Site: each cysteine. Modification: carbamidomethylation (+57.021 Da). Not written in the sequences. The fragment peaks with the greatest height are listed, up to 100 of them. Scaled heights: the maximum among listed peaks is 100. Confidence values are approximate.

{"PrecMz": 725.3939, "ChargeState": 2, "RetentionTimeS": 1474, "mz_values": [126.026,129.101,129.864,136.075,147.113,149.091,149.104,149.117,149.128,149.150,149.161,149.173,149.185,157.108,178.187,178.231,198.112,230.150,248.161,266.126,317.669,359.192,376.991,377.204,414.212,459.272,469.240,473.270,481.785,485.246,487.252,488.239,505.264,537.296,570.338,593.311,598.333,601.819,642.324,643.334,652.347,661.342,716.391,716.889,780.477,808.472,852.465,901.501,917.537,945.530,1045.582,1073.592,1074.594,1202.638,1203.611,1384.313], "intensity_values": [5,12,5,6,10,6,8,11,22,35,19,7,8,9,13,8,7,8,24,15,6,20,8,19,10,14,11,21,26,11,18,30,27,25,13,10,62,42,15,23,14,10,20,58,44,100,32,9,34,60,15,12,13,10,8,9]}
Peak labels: 129.101 (y1-H2O), 147.113 (y1), 230.150 (y2-H2O), 248.161 (y2), 266.126 (int(HQ)), 359.192 (y3-H2O), 377.204 (y3), 414.212 (b3), 473.270 (b8 2+), 485.246 (b4), 487.252 (y4-H2O), 488.239 (y4-NH3), 505.264 (y4), 537.296 (b9 2+), 570.338 (a5), 593.311 (b10-NH3 2+), 598.333 (b5), 601.819 (b10 2+), 642.324 (y5), 643.334 (b11-H2O 2+), 652.347 (b11 2+), 716.391 (parent-H2O 2+), 716.889 (parent-NH3 2+), 780.477 (a7), 808.472 (b7), 852.465 (y7), 917.537 (a8), 945.530 (b8), 1073.592 (b9), 1074.594 (b9 iso1), 1202.638 (b10)
Putative peptide: RQEALPLHQETK (very high)
Modified residues: none; Formula: C62H104N20O20; Theoretical neutral mass: 1448.7736 Da; Precursor mass error: -0.2 ppm; Explained intensity: 74%; Cleavages seen: 8 of 11; Protein: Kinectin (KTN1, Q86UP2); Location: 190-201; Taxon: Homo sapiens; Neutral mass: 1448.773 Da; Stretches of unproven order: R1-E3, P6-L7

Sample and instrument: This one is from Homo sapiens. The proteins were cleaved with trypsin. Spectrometer: Orbitrap Fusion Lumos.